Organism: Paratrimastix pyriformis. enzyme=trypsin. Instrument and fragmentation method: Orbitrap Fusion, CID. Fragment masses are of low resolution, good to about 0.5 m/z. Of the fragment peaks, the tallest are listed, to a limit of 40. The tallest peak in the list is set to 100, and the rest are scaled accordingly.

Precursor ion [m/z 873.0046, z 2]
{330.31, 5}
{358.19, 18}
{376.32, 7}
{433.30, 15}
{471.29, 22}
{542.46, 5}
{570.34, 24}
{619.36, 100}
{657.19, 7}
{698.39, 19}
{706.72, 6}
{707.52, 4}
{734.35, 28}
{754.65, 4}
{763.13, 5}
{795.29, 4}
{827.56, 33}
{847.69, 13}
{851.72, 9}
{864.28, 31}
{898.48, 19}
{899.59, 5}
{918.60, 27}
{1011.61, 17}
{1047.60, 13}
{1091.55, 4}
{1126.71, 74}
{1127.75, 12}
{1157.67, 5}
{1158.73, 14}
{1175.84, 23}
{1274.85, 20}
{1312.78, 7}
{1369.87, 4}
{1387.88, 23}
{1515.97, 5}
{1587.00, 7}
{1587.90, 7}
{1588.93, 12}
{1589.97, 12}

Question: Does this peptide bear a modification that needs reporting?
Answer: Yes. Reportable: a TMT 6/10/11-plex tag on the N-terminus and a TMT 6/10/11-plex tag on K11.

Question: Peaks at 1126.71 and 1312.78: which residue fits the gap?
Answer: The spacing of 186.07 matches tryptophan (W), whose residue mass is 186.08.

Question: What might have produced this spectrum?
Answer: (tmt)-QLVQEAIDWGK(tmt)
Assignment confidence: very strong, 99%

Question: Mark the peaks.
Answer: 376.32 = y1; 433.30 = y2; 619.36 = y3; 734.35 = y4; 847.69 = y5; 918.60 = y6; 1047.60 = y7; 1175.84 = y8; 1274.85 = y9; 1387.88 = y10; 358.19 = b1; 471.29 = b2; 570.34 = b3; 698.39 = b4; 827.56 = b5; 898.48 = b6; 1011.61 = b7; 1126.71 = b8; 1312.78 = b9; 1157.67 = y8-H2O; 1158.73 = y8-NH3; 330.31 = a1; 542.46 = a3; 864.28 = p-H2O++; 899.59 = b6 isotope; 1127.75 = b8 isotope